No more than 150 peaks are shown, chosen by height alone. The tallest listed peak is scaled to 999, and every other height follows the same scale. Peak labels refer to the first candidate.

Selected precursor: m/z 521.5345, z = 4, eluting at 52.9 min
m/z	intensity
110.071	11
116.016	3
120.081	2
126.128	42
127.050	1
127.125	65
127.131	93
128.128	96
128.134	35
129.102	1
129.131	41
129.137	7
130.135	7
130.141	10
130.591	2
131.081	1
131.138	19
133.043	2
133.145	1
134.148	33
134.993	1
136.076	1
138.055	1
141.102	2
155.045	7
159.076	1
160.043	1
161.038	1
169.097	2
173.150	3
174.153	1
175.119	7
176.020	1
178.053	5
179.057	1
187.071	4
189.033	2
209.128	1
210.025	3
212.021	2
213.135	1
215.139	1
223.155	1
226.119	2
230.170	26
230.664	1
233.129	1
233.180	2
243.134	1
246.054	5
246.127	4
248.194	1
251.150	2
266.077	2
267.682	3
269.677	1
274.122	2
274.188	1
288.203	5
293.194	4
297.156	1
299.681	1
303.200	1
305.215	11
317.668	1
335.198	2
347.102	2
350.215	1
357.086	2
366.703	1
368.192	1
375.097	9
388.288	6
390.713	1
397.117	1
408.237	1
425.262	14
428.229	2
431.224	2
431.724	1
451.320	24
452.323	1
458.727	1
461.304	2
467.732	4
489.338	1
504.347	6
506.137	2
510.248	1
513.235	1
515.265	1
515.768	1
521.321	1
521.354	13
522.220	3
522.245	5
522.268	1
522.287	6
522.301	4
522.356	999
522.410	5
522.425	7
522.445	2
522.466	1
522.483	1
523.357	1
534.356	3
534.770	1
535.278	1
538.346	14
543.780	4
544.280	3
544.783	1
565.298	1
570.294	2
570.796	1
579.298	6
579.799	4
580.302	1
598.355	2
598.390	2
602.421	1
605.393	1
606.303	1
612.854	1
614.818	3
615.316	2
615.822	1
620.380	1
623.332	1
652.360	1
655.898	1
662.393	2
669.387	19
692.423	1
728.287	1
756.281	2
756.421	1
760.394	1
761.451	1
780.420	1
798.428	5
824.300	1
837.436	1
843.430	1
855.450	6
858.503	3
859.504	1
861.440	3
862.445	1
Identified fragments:
* 451.320 = y1 +K[+304.2071]
* 598.355 = y2 +M[+15.9949]
* 299.681 = y2^2+
* 669.387 = y3 +A
* 335.198 = y3^2+
* 756.421 = y4 +S
* 274.122 = b2 +C[+57.0215]I
* 510.248 = b4 +VH
* 623.332 = b5 +I
* 760.394 = b6 +H
* 861.440 = b7 +T
* 431.224 = b7^2+
* 515.265 = b9^2+ +PA
* 543.780 = b10^2+ +G
* 579.298 = b11^2+ +A
* 614.818 = b12^2+ +A
* 534.356 = y2-64
* 267.682 = y2-64^2+
* 605.393 = y3-64
* 652.360 = y3-17
* 303.200 = y3-64^2+
* 692.423 = y4-64
* 843.430 = b7-18
* 534.770 = b10-18^2+
* 570.294 = b11-18^2+
* 246.127 = a2
* 226.119 = internal PAG
* 297.156 = internal PAGA
* 368.192 = internal PAGAA
* 110.071 = imm H
* 133.043 = imm C(cam)
* 305.215 = intact tag
* 126.128 = reporter
* 127.125 = reporter
* 127.131 = reporter
* 128.128 = reporter
* 128.134 = reporter
* 129.131 = reporter
* 129.137 = reporter
* 130.135 = reporter
* 130.141 = reporter
* 131.138 = reporter
* 133.145 = reporter
* 134.148 = reporter
* 431.724 = b7^2+ iso1
* 452.323 = y1 iso1
* 515.768 = b9^2+ iso1
* 544.280 = b10^2+ iso1
* 544.783 = b10^2+ iso2
* 570.796 = b11-18^2+ iso1
* 579.799 = b11^2+ iso1
* 580.302 = b11^2+ iso2
* 615.316 = b12^2+ iso1
* 615.822 = b12^2+ iso2
* 862.445 = b7 iso1
Sequence: C[+57.0215]IVHIHTPAGAAVSAM[+15.9949]K[+304.2071], 0.99
PTMs: carbamidomethylation on C1, oxidation on M16 and a TMTpro tag on K17 | Calculated mass: 2082.1039 Da | Precursor error: +2.4 ppm | Explained intensity: 32% | Bond coverage: 13 of 16 | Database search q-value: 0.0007 | Protein match: Alpha-adducin (Add1, Q9QYC0) | Location: 236-252 | Order not shown by the fragments: C1-I2, V3-H4, P8-A9

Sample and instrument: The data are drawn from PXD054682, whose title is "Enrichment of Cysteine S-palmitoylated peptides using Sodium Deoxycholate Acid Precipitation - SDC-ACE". Species listed for the study: Acyrthosiphon pisum and Mus musculus. Sample details: material: tissue membrane protein fraction (pooled TMT mix of six tissues); tmt channels: kidney, heart, brain, liver, brown adipose tissue, white adipose tissue (2 replicates each), tissue mixture; extract: SDC-ACE enriched de-palmitoylated peptides; method: TMTpro labelling, high pH RP fractionation, Orbitrap Exploris 480, HCD; fraction: high pH fraction 04. Peptides were produced with trypsin as the protease. MS/MS fragmentation: HCD.